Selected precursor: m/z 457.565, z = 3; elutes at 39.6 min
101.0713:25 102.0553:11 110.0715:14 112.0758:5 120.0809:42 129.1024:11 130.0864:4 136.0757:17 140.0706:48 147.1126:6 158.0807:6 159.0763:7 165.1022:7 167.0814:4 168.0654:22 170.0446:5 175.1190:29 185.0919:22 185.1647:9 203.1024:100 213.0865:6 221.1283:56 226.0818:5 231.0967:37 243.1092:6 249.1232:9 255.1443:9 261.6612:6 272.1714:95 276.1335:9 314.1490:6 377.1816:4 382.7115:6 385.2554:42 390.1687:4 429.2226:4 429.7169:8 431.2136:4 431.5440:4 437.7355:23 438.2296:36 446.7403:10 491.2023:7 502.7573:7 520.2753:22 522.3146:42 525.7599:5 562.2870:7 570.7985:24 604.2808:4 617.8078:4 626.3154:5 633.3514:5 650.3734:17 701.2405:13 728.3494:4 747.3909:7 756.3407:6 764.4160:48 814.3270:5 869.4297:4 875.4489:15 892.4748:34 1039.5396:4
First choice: TETFQNQHLPR (near certain)
PTMs: none | From protein: Alpha-galactosidase (PBR_0353, D8DY04) | Taxon: Segatella baroniae | Measured neutral mass: 1369.673 Da | Order not fixed by the main ion series: T1-E2
Ion assignments:
101.0713 25 Imm-Q
102.0553 11 Imm-E
110.0715 14 Imm-H
112.0758 5 ?
120.0809 42 Imm-F
129.1024 11 ?
130.0864 4 ?
136.0757 17 ?
140.0706 48 ?
147.1126 6 ?
158.0807 6 ?
159.0763 7 ?
165.1022 7 ?
167.0814 4 ?
168.0654 22 ?
170.0446 5 ?
175.1190 29 y1
185.0919 22 ?
185.1647 9 ?
203.1024 100 a2
213.0865 6 b2-18
221.1283 56 internal TF-28
226.0818 5 ?
231.0967 37 b2
243.1092 6 internal QN
249.1232 9 internal TF
255.1443 9 y2-17
261.6612 6 y4(2+)
272.1714 95 y2
276.1335 9 internal FQ
314.1490 6 ?
377.1816 4 internal TFQ
382.7115 6 y6(2+)
385.2554 42 y3
390.1687 4 ?
429.2226 4 ?
429.7169 8 ?
431.2136 4 ?
431.5440 4 ?
437.7355 23 ?
438.2296 36 y7-17(2+)
446.7403 10 y7(2+)
491.2023 7 ?
502.7573 7 ?
520.2753 22 y8(2+)
522.3146 42 y4
525.7599 5 ?
562.2870 7 y9-17(2+)
570.7985 24 y9(2+)
604.2808 4 ?
617.8078 4 ?
626.3154 5 y10-18(2+)
633.3514 5 y5-17
650.3734 17 y5
701.2405 13 ?
728.3494 4 ?
747.3909 7 y6-17
756.3407 6 ?
764.4160 48 y6
814.3270 5 ?
869.4297 4 ?
875.4489 15 y7-17
892.4748 34 y7
1039.5396 4 y8

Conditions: The biological material was derived from Segatella baroniae B14. Conditions of this sample: strain: B14; material: cells; medium: M2-B. Proteins were cut into peptides with trypsin. Spectra from Q Exactive HF, fragmentation method HCD.